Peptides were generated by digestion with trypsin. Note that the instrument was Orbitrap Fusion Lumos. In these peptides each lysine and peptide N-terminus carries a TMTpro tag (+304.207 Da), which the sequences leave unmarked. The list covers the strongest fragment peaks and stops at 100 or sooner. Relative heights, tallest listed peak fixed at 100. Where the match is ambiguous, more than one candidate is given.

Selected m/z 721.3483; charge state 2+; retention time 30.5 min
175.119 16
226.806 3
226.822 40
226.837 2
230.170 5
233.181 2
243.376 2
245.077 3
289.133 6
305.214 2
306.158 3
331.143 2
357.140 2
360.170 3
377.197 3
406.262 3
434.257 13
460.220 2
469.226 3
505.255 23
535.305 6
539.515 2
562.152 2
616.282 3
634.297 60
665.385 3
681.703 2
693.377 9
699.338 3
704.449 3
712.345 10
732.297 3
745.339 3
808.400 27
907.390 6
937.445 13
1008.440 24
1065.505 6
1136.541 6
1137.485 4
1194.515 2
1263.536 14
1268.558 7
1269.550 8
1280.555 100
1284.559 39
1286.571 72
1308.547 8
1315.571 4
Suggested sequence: ETGTDEQAMR [high]
Elemental formula: C51[13C]7H97N15[15N]2O23S | Error: -1.3 ppm | Cleavages seen: 8 of 9 | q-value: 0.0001 | Observed mass: 1440.682 Da | Order taken from the database: G3-T4
Ions assigned:
175.12	y1
306.16	y2
377.20	y3
505.26	y4
634.30	y5
907.39	y8
1008.44	y9
434.26	b1
535.31	b2
693.38	b4
808.40	b5
937.45	b6
1065.51	b7
1136.54	b8
289.13	y2-NH3
360.17	y3-NH3
616.28	y5-H2O
732.30	y6-NH3
406.26	a1
712.35	precursor-H2O 2+
245.08	internal DE
331.14	internal QAM
305.21	tag ion